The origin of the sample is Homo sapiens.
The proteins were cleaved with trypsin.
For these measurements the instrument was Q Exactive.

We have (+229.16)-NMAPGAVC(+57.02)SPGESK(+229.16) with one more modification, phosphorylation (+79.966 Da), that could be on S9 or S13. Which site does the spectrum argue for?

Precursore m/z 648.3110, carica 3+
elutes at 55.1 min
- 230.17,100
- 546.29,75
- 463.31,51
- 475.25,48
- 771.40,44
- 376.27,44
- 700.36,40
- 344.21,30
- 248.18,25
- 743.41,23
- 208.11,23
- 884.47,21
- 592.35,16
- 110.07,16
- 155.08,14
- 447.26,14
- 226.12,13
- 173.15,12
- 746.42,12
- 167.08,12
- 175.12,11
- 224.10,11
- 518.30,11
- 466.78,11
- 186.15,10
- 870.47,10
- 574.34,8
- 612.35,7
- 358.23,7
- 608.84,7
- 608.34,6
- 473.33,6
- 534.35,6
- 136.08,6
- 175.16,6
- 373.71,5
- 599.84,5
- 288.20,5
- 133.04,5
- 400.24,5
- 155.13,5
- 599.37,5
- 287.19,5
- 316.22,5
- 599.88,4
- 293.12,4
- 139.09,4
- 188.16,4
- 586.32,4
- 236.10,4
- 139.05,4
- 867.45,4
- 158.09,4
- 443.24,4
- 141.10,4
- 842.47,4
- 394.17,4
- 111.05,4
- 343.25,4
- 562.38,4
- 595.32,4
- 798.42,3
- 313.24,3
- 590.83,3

The ion evidence from y2 at 463.31, y3 at 592.35 and y5 at 746.42 matches a modified S9 and not a modification on S13. Site: S9. Peptide: (+229.16)-NMAPGAVC(+57.02)S(+79.97)PGESK(+229.16).

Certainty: very high, 99%
Peak annotations:
ion	m/z
immonium C(cam)	133.04
internal PG	155.08
internal APG	226.12
intact tag	230.17
a1	316.22
b1	344.21
y5(2+)	373.71
y1	376.27
a2	447.26
y2	463.31
b2	475.25
a3	518.30
b3	546.29
y3-H2O	574.34
y3	592.35
b5	700.36
a6	743.41
y5	746.42
b6	771.40
a7	842.47
b7	870.47